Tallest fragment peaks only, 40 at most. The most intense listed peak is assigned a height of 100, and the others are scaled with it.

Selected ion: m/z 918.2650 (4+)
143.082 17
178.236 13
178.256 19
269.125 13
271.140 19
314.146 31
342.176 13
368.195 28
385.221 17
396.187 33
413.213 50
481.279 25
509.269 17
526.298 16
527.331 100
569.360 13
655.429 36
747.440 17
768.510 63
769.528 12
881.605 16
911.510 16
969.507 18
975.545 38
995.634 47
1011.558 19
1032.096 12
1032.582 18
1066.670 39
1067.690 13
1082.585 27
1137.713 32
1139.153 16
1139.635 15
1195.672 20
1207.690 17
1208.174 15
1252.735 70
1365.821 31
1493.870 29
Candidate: AAGNVILFIDELHTLIGAGAAEGAIDAANILKPALAR
How sure: confident, 99%
Modified residues: none | Molecular formula: C165H273N45O49 | Error: +1.5 ppm | Matched intensity: 76% | Backbone bonds with an ion: 19 of 36
Assigned peaks: 143.082 b2, 271.140 GNV internal, 314.146 b4, 342.176 AGNV internal, 385.221 a5, 396.187 b5-NH3, 413.213 b5, 509.269 b6-NH3, 526.298 b6, 527.331 y5, 569.360 y11++, 655.429 y6, 747.440 y15++, 768.510 y7, 881.605 y8, 911.510 y19++, 975.545 y21++, 995.634 y9, 1032.096 y22++, 1066.670 y10, 1137.713 y11, 1139.153 y24++, 1207.690 y25++, 1252.735 y12, 1365.821 y13, 1493.870 y15

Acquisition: Material from Moorella thermoacetica ATCC 39073 was analysed. Conditions of this sample: strain: ATCC 39073. Proteins were subjected to digestion with trypsin. Acquired on Orbitrap Fusion Lumos with HCD.